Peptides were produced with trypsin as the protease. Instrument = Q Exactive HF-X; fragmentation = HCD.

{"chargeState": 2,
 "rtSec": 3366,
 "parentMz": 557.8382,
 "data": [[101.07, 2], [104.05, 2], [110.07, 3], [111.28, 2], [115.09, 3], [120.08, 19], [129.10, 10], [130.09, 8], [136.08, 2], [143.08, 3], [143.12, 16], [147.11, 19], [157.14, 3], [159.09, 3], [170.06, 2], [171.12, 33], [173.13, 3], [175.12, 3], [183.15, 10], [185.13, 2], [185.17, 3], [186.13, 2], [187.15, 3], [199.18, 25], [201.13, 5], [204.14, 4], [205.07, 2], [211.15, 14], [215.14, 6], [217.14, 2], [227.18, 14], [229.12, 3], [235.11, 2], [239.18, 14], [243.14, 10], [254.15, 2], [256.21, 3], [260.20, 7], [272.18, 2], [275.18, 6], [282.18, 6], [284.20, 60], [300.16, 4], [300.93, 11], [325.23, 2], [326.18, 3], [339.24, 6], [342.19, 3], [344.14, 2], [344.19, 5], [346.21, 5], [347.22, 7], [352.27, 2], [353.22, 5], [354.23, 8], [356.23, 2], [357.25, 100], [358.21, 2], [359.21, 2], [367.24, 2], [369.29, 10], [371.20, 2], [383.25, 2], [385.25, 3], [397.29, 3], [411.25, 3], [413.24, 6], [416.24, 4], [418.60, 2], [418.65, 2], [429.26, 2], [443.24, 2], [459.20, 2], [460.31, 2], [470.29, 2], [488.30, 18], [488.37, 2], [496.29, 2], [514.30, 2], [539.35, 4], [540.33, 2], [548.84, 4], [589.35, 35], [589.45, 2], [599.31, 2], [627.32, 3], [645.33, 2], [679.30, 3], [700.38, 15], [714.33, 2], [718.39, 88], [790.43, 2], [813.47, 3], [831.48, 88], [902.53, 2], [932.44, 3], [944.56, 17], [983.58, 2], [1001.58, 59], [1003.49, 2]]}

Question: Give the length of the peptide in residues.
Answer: 10 residues.

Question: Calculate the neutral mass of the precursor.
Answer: Using (m/z − 1.00728) × 2, the mass is 1113.662 Da.

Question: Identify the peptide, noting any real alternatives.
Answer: LGLLETMPLK (confidence 99%)

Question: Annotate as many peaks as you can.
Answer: 357.25 [y3]; 718.39 [y6]; 831.48 [y7]; 284.20 [b3]; 1001.58 [y9]; 589.35 [y5]; 171.12 [b2]; 199.18 [int LL-CO]; 147.11 [y1]; 488.30 [y4]; 944.56 [y8]; 143.12 [a2]; 700.38 [y6-H2O]; 227.18 [int LL]; 211.15 [int PL]; 243.14 [int LE]; 183.15 [int PL-CO]; 129.10 [y1-H2O]; 369.29 [a4]; 130.09 [y1-NH3]; 260.20 [y2]; 339.24 [y3-H2O]; 413.24 [int GLLE]; 215.14 [int LE-CO]; 344.19 [int LET]; 416.24 [y7²⁺]; 256.21 [a3]; 397.29 [b4]; 813.47 [y7-H2O]; 342.19 [int MPL]; 326.18 [int LET-H2O]; 104.05 [imm. M]; 983.58 [y9-H2O]; 443.24 [int TMPL]; 470.29 [y4-H2O]

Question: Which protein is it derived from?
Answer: NAD(P)/FAD-dependent oxidoreductase (RAK27_01100, A0AAW9JRN5, Carnobacterium maltaromaticum), residues 320 to 329.

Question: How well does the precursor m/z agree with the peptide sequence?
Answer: +13.5 ppm, based on a calculated m/z of 557.8307.